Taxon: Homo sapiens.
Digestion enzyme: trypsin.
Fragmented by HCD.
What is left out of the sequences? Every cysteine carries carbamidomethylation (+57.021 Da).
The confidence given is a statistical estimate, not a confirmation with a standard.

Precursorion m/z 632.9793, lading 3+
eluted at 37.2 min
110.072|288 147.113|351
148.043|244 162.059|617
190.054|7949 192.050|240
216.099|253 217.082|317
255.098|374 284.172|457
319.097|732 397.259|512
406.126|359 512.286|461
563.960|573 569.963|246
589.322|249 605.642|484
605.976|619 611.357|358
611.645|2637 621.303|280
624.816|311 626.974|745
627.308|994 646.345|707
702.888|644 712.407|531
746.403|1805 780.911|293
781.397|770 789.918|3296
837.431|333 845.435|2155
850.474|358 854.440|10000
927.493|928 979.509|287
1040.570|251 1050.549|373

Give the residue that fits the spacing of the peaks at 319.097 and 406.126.
The peaks are 87.029 apart, matching serine (S) with residue mass 87.032.

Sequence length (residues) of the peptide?
16 amino acid residues.

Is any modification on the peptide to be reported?
Yes, report acetylation on the N-terminus and oxidation on M1.

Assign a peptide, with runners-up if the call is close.
[+42.0106]-M[+15.9949]ESSINHISQTVDIHK 99%

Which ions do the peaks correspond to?
immonium H (110.072); y1 (147.113); a1 (162.059); b1 (190.054); int(SQ) (216.099); int(ES) (217.082); b2-CH4SO (255.098); y2 (284.172); b2 (319.097); y3 (397.259); b3 (406.126); y4 (512.286); y15 3+ (569.963); y10 2+ (589.322); y5 (611.357); p-CH4SO 3+ (611.645); p-H2O 3+ (626.974); p-NH3 3+ (627.308); y11 2+ (646.345); y12 2+ (702.888); y6 (712.407); y13 2+ (746.403); y14-H2O 2+ (780.911); y14-NH3 2+ (781.397); y14 2+ (789.918); y15-H2O 2+ (845.435); y15 2+ (854.440); y8 (927.493); y9 (1040.570)